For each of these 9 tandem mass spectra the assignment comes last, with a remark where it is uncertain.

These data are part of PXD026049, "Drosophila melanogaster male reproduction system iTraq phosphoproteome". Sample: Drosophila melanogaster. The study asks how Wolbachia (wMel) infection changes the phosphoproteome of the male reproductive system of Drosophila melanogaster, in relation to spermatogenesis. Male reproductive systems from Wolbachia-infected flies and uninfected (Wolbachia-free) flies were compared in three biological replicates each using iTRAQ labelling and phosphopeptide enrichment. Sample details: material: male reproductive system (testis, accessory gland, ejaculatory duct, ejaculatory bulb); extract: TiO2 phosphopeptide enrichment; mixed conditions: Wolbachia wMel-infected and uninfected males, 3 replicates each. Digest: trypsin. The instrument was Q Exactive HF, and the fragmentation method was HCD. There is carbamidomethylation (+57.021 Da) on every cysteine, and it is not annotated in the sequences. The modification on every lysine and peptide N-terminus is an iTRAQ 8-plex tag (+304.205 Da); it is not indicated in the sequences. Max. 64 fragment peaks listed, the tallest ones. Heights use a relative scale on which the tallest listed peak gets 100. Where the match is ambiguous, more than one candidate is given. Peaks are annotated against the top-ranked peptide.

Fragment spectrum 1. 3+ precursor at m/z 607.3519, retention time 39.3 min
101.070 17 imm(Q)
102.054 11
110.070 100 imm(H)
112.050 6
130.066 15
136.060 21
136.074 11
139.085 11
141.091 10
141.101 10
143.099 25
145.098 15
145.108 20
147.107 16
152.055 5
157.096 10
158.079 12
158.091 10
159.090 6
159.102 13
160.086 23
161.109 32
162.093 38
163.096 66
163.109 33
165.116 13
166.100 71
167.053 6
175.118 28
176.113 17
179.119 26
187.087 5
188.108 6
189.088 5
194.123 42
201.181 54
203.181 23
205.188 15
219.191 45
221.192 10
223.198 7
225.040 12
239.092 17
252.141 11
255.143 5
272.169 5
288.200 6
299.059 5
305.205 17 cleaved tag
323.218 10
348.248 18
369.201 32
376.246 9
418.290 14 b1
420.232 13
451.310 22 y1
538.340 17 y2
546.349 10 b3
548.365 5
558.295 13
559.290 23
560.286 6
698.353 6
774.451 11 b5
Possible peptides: {"LGALDATAHQSK": "90%"}
Modifications: only the fixed ones
Intensity explained: 17%
Cleavages seen: 5 of 11
Neutral mass: 1819.034 Da

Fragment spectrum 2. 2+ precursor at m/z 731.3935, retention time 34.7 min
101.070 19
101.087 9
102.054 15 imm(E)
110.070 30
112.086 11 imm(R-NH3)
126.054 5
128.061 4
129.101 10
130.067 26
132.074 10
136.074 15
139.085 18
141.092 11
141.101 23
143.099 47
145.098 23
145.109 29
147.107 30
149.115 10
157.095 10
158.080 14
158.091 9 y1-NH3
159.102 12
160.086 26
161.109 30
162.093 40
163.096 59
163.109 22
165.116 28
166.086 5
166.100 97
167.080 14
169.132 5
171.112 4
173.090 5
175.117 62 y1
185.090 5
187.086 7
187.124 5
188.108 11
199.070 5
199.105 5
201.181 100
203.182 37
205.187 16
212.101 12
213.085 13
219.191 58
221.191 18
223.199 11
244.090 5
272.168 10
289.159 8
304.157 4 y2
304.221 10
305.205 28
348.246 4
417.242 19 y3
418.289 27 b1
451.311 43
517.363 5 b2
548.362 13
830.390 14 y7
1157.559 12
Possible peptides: {"LVDSNPDIER": "90%"}
Modifications: only the fixed ones
Intensity explained: 13%
Cleavages seen: 6 of 9
Neutral mass: 1460.772 Da

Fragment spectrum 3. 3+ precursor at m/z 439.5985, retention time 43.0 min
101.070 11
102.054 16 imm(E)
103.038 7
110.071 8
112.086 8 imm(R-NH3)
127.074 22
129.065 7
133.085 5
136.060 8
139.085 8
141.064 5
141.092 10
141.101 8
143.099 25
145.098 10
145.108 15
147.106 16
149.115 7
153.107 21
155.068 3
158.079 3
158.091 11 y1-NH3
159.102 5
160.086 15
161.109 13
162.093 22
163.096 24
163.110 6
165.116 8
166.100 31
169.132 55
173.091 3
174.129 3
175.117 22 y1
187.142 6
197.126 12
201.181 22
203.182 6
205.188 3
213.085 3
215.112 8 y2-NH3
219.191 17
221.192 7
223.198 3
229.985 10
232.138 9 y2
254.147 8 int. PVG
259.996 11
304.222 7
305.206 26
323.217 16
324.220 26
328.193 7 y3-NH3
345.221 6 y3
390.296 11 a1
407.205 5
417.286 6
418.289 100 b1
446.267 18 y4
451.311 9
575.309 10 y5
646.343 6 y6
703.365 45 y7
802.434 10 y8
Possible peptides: {"IPVGAETLGR": "99%"}
Modifications: only the fixed ones
Intensity explained: 34%
Cleavages seen: 9 of 9
Neutral mass: 1315.774 Da

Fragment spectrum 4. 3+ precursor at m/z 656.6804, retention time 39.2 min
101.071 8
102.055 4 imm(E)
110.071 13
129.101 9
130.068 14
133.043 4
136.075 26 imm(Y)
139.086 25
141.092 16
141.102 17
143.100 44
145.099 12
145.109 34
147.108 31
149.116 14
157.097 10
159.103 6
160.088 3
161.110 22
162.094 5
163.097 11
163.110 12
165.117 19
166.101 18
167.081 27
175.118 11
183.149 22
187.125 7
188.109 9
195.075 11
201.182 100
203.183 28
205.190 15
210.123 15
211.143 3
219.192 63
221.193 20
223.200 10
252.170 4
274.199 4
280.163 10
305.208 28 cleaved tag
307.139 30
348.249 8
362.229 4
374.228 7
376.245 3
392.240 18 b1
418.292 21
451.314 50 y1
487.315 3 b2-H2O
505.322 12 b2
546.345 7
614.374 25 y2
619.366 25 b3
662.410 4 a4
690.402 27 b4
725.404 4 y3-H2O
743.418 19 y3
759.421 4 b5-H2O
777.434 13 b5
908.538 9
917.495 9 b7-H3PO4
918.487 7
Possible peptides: {"SINASAS(ph)PIEYK": "98%"}
Modifications: phosphorylation on S7
Intensity explained: 25%
Cleavages seen: 8 of 11
Neutral mass: 1967.019 Da

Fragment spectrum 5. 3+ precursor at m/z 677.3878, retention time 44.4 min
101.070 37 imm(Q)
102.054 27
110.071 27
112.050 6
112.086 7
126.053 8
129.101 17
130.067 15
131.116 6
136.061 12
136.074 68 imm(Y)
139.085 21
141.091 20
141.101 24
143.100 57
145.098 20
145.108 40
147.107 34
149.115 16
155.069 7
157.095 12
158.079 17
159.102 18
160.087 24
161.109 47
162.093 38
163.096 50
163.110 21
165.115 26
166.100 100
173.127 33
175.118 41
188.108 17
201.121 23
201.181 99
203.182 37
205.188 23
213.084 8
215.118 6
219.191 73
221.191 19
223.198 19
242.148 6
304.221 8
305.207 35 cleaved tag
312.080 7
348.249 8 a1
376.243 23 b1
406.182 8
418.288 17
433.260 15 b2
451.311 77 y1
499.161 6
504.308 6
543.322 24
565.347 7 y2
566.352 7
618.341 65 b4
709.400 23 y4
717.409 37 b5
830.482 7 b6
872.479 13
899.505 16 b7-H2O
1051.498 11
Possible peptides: {"AGANVISLQYGSNK": "90%"}
Modifications: only the fixed ones
Intensity explained: 25%
Cleavages seen: 8 of 13
Neutral mass: 2029.142 Da

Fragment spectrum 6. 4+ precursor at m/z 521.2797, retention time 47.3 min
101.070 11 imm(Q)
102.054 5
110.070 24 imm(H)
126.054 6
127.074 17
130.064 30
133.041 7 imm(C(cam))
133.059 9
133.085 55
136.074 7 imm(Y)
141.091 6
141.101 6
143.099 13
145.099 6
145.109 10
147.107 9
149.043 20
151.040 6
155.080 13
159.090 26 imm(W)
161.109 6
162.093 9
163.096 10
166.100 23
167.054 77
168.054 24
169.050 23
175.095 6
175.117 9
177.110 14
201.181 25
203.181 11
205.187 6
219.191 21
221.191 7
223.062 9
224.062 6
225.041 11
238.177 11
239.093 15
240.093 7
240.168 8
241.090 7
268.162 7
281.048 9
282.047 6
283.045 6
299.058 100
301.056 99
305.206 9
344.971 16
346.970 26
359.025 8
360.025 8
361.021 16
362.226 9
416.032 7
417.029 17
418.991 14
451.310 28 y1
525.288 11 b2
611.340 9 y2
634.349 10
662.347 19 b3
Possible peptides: {"GYHPGIWQIDCK": "90%"}
Modifications: only the fixed ones
Intensity explained: 13%
Cleavages seen: 4 of 11
Neutral mass: 2081.090 Da

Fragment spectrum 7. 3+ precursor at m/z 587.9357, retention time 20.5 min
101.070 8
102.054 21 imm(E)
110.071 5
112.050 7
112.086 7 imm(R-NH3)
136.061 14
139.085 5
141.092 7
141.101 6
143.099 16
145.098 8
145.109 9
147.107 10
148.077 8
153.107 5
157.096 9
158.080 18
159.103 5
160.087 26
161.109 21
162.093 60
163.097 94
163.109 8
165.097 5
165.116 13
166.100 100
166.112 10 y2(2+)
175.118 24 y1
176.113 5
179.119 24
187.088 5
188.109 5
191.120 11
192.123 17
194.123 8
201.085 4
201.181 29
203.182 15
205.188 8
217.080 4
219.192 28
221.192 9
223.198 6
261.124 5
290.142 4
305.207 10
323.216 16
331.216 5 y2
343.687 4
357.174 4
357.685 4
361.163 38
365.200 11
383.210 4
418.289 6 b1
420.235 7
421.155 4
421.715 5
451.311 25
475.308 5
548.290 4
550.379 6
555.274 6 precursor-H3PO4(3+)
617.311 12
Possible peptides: {"LGESEVDS(ph)DDRR": "60%", "LGES(ph)EVDSDDRR": "30%"}
The fragments leave the site open.
Neutral mass: 1760.785 Da

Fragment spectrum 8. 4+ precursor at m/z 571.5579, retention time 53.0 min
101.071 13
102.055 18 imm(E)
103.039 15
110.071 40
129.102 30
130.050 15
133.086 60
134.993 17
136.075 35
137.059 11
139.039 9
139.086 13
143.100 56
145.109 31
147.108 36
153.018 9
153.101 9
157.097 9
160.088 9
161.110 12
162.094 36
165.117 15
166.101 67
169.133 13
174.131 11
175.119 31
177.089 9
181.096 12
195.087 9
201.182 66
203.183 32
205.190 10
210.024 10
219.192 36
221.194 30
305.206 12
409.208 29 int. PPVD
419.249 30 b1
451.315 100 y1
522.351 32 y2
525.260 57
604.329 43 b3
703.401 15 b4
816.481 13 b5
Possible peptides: {"NANVLNT(ph)PPVDELAK": "90%"}
Modifications: phosphorylation on T7
Intensity explained: 24%
Cleavages seen: 6 of 14
Neutral mass: 2282.202 Da

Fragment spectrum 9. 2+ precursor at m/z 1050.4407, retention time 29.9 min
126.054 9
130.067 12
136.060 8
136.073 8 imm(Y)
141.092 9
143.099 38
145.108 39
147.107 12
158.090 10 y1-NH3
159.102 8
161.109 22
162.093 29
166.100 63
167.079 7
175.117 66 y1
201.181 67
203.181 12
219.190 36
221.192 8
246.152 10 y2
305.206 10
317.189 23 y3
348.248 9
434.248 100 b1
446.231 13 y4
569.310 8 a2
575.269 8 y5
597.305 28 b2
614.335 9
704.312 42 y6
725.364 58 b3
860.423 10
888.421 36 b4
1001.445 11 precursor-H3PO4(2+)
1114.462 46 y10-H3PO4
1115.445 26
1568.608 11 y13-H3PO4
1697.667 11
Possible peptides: {"EYQYPES(ph)DEEEAAR": "99%"}
Modifications: phosphorylation on S7
Intensity explained: 51%
Cleavages seen: 10 of 13
Neutral mass: 2098.867 Da